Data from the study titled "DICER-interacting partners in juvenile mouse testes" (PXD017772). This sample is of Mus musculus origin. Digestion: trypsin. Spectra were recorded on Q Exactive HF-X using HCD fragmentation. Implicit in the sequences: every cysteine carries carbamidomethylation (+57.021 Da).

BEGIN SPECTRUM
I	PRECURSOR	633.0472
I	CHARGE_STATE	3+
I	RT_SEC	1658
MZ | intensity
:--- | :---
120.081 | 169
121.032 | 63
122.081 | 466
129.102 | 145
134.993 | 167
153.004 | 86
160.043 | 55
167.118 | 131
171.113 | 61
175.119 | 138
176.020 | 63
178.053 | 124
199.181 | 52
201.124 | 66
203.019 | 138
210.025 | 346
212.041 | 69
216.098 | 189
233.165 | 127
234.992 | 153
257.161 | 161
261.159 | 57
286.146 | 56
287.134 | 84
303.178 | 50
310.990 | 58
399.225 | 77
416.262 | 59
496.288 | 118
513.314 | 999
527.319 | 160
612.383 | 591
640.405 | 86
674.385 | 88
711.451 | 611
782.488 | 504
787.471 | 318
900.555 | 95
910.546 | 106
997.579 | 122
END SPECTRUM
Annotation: 175.119 y1 +R, 303.178 y2 +Q, 416.262 y3 +L, 513.314 y4 +P, 257.161 y4++, 612.383 y5 +V, 711.451 y6 +V, 782.488 y7 +A, 910.546 y8 +Q, 997.579 y9 +S, 261.159 b2 +FL, 674.385 b6, 787.471 b7 +L, 900.555 b8 +L, 496.288 y4-NH3, 233.165 a2, 171.113 internal LG, 201.124 internal LS, 216.098 internal SQ, 287.134 internal SQA, 399.225 internal DLGL, 120.081 immonium F
Leading candidate: FLKDLGLLSQAVVPLQR (almost certain)
Molecular formula: C88H149N23O23 | Matched intensity: 66% | Protein's organism: Mus musculus | Precursor neutral mass: 1896.120 Da